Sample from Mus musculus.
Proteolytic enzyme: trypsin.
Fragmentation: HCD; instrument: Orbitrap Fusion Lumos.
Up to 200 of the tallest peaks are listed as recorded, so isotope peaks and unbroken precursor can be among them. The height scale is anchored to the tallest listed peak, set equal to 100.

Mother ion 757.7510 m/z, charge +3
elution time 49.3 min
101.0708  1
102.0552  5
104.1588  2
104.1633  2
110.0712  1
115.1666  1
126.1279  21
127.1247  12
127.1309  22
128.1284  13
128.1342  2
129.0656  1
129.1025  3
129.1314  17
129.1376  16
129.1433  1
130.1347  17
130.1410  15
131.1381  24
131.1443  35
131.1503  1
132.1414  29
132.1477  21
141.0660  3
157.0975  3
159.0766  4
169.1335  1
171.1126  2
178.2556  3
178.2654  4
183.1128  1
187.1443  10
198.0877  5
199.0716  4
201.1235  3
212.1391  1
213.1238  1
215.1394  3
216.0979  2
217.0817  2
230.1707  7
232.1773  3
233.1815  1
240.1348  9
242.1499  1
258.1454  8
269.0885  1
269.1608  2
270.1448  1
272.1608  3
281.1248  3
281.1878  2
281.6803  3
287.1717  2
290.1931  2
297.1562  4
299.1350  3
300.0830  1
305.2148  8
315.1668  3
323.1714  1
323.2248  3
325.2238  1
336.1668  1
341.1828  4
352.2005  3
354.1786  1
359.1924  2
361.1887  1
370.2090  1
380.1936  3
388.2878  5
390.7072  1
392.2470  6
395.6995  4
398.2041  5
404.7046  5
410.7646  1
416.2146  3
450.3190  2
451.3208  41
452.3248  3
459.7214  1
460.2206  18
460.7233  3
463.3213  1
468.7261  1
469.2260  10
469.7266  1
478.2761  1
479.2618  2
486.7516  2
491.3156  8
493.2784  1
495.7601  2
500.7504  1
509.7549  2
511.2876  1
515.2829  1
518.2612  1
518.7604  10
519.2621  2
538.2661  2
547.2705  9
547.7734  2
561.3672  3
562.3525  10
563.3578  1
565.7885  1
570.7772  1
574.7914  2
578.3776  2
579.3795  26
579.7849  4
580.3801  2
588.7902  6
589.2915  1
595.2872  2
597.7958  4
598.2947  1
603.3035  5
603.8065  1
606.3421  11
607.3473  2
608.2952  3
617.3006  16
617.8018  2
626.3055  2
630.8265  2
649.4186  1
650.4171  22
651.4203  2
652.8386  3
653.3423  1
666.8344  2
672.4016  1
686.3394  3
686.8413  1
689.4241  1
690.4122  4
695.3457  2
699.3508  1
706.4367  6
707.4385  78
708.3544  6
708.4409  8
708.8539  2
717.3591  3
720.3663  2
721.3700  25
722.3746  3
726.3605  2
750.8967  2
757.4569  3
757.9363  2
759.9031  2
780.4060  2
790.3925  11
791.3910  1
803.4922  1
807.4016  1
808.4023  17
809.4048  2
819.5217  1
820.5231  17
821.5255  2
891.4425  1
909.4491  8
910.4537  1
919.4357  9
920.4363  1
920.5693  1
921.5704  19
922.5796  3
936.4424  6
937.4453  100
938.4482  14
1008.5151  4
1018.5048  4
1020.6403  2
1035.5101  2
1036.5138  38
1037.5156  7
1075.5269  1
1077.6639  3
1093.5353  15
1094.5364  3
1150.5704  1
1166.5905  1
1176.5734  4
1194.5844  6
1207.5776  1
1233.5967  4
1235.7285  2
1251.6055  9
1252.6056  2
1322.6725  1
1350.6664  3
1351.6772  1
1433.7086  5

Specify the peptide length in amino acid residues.
17 residues.

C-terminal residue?
Lysine, written K.

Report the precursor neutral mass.
It is 2270.231 Da, since (m/z − 1.00728) × 3 gives that value.

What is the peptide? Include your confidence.
1. [TMTpro]-SVDDSEVGTGVTIGAQK[TMTpro], 0.99

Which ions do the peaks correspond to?
451.32 is y1, 579.38 is y2, 290.19 is y2^2+, 650.42 is y3, 707.44 is y4, 820.52 is y5, 410.76 is y5^2+, 921.57 is y6, 1020.64 is y7, 1077.66 is y8, 1235.73 is y10, 392.25 is b1, 491.32 is b2, 606.34 is b3, 721.37 is b4, 808.40 is b5, 937.45 is b6, 1036.51 is b7, 1093.54 is b8, 1194.58 is b9, 1251.61 is b10, 1350.67 is b11, 561.37 is y2-H2O, 562.35 is y2-NH3, 281.68 is y2-NH3^2+, 689.42 is y4-H2O, 690.41 is y4-NH3, 803.49 is y5-NH3, 790.39 is b5-H2O, 919.44 is b6-H2O, 1018.50 is b7-H2O, 1075.53 is b8-H2O, 1176.57 is b9-H2O, 1233.60 is b10-H2O, 1433.71 is b12-H2O, 463.32 is a2, 780.41 is a5, 909.45 is a6, 1008.52 is a7, 1166.59 is a9, 1322.67 is a11, 129.07 is internal-GA, 129.10 is internal-VG-CO, 141.07 is internal-GT-H2O, 157.10 is internal-VG, 159.08 is internal-GT, 171.11 is internal-IG, 183.11 is internal-VT-H2O, 187.14 is internal-TI-CO, 198.09 is internal-GTG-H2O, 199.07 is internal-SE-H2O, 201.12 is internal-VT, 215.14 is internal-TI, 216.10 is internal-GTG, 217.08 is internal-SE, 240.13 is internal-VGT-H2O, 242.15 is internal-IGA, 258.15 is internal-VGT, 272.16 is internal-TIG, 315.17 is internal-VGTG, 359.19 is internal-TGVT, 370.21 is internal-IGAQ, 101.07 is imm Q, 102.06 is imm E, 305.21 is whole tag, 126.13 is tag reporter, 127.12 is tag reporter, 127.13 is tag reporter, 128.13 is tag reporter, 128.13 is tag reporter, 129.13 is tag reporter, 129.14 is tag reporter, 129.14 is tag reporter, 130.13 is tag reporter, 130.14 is tag reporter, 131.14 is tag reporter, 131.14 is tag reporter, 131.15 is tag reporter, 132.14 is tag reporter, 132.15 is tag reporter, 452.32 is y1 M+1, 563.36 is y2-NH3 M+1, 580.38 is y2 M+1, 607.35 is b3 M+1, 651.42 is y3 M+1, 708.44 is y4 M+1, 722.37 is b4 M+1, 791.39 is b5-H2O M+1, 809.40 is b5 M+1, 821.53 is y5 M+1, 910.45 is a6 M+1, 920.44 is b6-H2O M+1, 922.58 is y6 M+1, 938.45 is b6 M+1, 1037.52 is b7 M+1, 1094.54 is b8 M+1, 1252.61 is b10 M+1, 1351.68 is b11 M+1

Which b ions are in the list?
b1, b2, b3, b4, b5, b6, b7, b8, b9, b10 and b11.